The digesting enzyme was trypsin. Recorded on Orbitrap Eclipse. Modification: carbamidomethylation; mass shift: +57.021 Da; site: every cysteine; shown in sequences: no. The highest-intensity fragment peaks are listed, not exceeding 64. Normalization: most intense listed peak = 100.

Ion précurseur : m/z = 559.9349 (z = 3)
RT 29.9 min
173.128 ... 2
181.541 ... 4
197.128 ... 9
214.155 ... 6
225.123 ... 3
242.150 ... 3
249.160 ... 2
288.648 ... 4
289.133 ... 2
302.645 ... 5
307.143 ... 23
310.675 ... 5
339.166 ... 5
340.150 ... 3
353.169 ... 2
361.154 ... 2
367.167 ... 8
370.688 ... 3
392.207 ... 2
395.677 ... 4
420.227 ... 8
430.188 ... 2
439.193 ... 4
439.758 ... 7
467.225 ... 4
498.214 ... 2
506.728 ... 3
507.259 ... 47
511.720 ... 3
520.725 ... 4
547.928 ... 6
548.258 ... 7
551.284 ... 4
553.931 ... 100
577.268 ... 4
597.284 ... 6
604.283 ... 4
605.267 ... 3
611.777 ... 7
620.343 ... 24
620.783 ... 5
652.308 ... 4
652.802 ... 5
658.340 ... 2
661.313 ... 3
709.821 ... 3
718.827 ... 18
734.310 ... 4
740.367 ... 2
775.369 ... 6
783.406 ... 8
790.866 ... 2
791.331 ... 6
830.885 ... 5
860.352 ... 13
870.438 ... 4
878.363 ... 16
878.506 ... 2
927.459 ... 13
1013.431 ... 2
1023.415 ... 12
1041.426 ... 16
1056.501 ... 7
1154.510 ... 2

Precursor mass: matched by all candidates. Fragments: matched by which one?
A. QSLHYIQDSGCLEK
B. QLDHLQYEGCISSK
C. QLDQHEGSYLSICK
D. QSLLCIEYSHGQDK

Candidate C, QLDQHEGSYLSICK. Matching b and y ions: 2 for A, 4 for B, 15 for C and 1 for D.

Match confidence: 99%
What each peak is:
* 553.931 = parent-H2O+++
* 507.259 = y4
* 620.343 = y5
* 307.143 = y2
* 718.827 = y12++
* 878.363 = b8-NH3
* 1041.426 = b9-NH3
* 927.459 = y8
* 420.227 = y3
* 783.406 = y6
* 367.167 = b6-H2O++
* 1056.501 = y9
* 597.284 = y10++
* 214.155 = a2
* 791.331 = b7-NH3
* 775.369 = y13++
* 302.645 = b5-H2O++
* 620.783 = b11-H2O++
* 652.802 = y11-NH3++
* 310.675 = y5++
* 339.166 = b3-H2O
* 439.193 = b8-H2O++
* 652.308 = y11-H2O++
* 395.677 = b7-H2O++
* 604.283 = b5-H2O
* 870.438 = y7
* 734.310 = b6-NH3
* 467.225 = b4-H2O
* 577.268 = b10-H2O++
* 520.725 = b9-H2O++
* 661.313 = y11++
* 709.821 = y12-H2O++
* 225.123 = b2-NH3
* 605.267 = b5-NH3
* 242.150 = b2
* 340.150 = b3-NH3
* 289.133 = y2-H2O
* 361.154 = int(SIC)
* 1154.510 = b10-NH3
* 392.207 = y6++